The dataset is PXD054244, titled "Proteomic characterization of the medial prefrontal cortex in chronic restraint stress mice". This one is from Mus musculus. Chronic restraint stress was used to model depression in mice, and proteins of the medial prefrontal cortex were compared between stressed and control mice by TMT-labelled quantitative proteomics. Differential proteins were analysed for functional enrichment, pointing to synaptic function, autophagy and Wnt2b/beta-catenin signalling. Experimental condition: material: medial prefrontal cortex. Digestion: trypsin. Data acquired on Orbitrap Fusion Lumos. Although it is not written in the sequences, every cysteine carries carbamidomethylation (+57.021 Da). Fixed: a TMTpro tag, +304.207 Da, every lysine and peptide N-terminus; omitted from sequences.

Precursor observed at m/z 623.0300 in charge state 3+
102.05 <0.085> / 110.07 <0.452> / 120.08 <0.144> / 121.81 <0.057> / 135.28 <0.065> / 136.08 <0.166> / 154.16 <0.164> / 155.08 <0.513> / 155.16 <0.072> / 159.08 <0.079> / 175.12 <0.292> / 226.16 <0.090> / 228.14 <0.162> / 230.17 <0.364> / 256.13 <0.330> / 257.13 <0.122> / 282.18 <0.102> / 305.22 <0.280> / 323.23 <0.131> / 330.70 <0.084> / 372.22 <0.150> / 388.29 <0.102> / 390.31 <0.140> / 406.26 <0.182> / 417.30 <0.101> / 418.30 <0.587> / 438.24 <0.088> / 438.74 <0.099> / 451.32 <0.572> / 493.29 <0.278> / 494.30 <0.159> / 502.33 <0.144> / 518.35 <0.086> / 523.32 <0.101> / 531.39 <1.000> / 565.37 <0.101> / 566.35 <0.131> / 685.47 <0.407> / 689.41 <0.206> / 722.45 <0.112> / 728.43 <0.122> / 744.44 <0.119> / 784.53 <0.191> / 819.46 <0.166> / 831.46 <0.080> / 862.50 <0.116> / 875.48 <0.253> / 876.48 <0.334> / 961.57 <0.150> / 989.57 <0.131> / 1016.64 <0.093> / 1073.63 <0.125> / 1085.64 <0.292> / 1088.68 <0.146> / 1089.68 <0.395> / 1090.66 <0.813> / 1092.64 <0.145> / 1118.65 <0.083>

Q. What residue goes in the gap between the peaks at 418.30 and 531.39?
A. Observed difference: 113.09. Matching residue: leucine or isoleucine (L/I). Residue mass: 113.08.

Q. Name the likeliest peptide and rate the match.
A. LIPGVGGSCVGDK 99%

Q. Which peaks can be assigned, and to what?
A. 531.39 [b(2)], 418.30 [b(1)], 451.32 [y(1)], 685.47 [b(4)], 305.22 [whole tag], 784.53 [b(5)], 390.31 [a(1)], 566.35 [y(2)], 722.45 [y(4)]

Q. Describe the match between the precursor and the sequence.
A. The error is +8.1 ppm relative to the theoretical m/z of 623.0249.

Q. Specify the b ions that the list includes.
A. b1, b2, b4 and b5.